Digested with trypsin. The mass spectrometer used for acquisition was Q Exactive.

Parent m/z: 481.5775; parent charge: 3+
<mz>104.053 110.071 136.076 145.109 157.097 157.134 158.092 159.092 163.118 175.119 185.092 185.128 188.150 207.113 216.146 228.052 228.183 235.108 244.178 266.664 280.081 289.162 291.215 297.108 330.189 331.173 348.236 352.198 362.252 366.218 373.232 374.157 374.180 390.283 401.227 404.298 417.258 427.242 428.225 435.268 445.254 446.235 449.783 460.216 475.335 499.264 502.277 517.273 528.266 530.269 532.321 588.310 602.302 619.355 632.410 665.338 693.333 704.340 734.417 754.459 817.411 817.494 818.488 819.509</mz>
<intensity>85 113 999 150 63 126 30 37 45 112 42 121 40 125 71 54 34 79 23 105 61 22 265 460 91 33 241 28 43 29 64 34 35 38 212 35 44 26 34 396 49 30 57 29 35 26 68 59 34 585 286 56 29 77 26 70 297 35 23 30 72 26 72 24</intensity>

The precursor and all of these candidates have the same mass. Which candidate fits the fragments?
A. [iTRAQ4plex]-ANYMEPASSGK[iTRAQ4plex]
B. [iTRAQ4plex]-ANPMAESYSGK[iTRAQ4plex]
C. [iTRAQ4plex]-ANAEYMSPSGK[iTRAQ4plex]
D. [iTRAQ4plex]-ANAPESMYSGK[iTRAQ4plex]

Final answer: C, [iTRAQ4plex]-ANAEYMSPSGK[iTRAQ4plex].

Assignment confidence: 0.99
Assignments: 291.215 is y1, 348.236 is y2, 435.268 is y3, 532.321 is y4, 266.664 is y4 2+, 619.355 is y5, 216.146 is b1, 330.189 is b2, 401.227 is b3, 530.269 is b4, 693.333 is b5, 417.258 is y3-H2O, 188.150 is a1, 373.232 is a3, 502.277 is a4, 665.338 is a5, 157.097 is internal SP-CO, 185.092 is internal SP, 104.053 is imm M, 136.076 is imm Y, 145.109 is cleaved tag